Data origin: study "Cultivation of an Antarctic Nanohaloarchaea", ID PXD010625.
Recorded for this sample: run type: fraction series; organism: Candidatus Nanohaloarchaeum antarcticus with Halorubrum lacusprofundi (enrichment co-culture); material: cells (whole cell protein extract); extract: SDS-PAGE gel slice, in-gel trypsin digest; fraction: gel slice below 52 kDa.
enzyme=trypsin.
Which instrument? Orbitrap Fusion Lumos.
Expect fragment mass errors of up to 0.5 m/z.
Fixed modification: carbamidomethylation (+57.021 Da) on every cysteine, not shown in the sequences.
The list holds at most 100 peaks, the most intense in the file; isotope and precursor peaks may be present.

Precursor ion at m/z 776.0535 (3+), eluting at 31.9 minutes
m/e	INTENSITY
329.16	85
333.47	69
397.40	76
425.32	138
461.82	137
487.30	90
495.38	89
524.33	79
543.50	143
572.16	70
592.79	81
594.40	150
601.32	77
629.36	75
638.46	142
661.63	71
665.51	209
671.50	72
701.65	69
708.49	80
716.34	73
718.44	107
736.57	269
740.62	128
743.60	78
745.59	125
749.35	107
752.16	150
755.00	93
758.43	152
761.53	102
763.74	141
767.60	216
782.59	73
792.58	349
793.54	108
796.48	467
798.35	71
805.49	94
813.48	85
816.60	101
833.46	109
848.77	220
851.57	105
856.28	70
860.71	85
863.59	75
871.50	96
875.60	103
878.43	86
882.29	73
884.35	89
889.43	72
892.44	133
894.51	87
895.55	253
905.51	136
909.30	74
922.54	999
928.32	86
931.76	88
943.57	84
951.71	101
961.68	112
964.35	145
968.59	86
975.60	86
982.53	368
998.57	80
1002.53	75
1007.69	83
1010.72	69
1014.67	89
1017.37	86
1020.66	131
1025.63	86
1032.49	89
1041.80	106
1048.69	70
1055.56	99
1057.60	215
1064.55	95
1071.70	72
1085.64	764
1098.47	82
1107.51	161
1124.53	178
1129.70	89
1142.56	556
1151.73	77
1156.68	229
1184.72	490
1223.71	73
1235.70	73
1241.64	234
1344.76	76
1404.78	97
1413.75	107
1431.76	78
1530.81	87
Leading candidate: RLPQVAAGEYVCSVGTNVDKY 99%
PTMs: only the fixed ones
Formula: C101H160N28O33S
Bonds covered: 14 of 20
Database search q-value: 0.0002
Order not shown by the fragments: R1-Q4, G15-T16, D19-Y21
Annotation: 922.54 b9, 1085.64 b10 or y20^2+, 1142.56 y10, 1184.72 b11, 796.48 y7, 982.53 y9, 736.57 b7, 895.55 y8, 1241.64 y11, 767.60 y13^2+, 665.51 b6, 594.40 b5, 543.50 b10^2+, 638.46 y5, 425.32 y3, 461.82 b9^2+, 905.51 b9-NH3, 1413.75 b13-H2O, 951.71 b18^2+, 1404.78 y12, 495.38 b4, 1530.81 b14, 708.49 a7, 524.33 y4, 1431.76 b13, 1344.76 b12, 397.40 b8^2+, 716.34 b13^2+, 1223.71 y11-H2O, 333.47 b6^2+